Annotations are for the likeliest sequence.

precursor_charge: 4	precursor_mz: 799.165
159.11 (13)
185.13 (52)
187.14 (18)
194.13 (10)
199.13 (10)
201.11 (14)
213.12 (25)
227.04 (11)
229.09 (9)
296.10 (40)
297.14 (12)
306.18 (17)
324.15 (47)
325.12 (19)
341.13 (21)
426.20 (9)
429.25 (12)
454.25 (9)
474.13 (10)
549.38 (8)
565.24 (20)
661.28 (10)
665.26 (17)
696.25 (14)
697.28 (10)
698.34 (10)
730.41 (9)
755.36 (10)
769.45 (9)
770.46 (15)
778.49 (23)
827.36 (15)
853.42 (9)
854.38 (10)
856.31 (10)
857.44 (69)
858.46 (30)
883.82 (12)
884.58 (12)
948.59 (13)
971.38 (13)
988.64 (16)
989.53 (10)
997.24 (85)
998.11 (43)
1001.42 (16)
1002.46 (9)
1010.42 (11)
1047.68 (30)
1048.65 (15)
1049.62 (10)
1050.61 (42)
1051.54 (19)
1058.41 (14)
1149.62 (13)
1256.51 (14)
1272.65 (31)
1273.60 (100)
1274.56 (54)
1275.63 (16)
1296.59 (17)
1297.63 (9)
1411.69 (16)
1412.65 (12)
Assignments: y1 +R[+10.0083] at 185.13 | y5 at 661.28 | y7 +PV at 857.44 | y7^2 at 429.25 | y9 +GK[+8.0142] at 1050.61 | y10 +V at 1149.62 | y11 +F at 1296.59 | y12 +D at 1411.69 | y13^2 +Q at 770.46 | y16^2 +ENL at 948.59 | y17^2 +P at 997.24 | y17^3 at 665.26 | y18^2 +T at 1047.68 | b2 +IV at 213.12 | b10 at 1001.42 | y2-18 at 296.10 | b8-18 at 755.36 | b9-18 at 854.38 | y7 13C at 858.46 | b10 13C at 1002.46 | y9 13C at 1051.54 | y11 13C at 1297.63 | y12 13C at 1412.65
Shortlist:
1) IVSGEAESVEVTPENLQDFVGK[+8.0142]PVFTVER[+10.0083] (0.99)
Elemental formula: C129[13C]12H223N29[15N]6O48; Monoisotopic mass: 3192.6309 Da; Explained intensity: 44%; Neutral mass: 3192.631 Da; Order taken from the database: I1-V2, S3-E10, E14-L16, G21-K22, P23-V24, F25-E28

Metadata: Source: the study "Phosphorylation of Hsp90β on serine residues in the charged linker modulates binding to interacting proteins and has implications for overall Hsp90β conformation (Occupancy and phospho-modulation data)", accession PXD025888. Sample species: Homo sapiens. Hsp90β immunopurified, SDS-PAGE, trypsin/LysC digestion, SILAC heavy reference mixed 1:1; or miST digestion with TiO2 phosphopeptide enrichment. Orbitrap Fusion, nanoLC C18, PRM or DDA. Instrument = Orbitrap Fusion. MS2 resolution: low (0.5 m/z tolerance).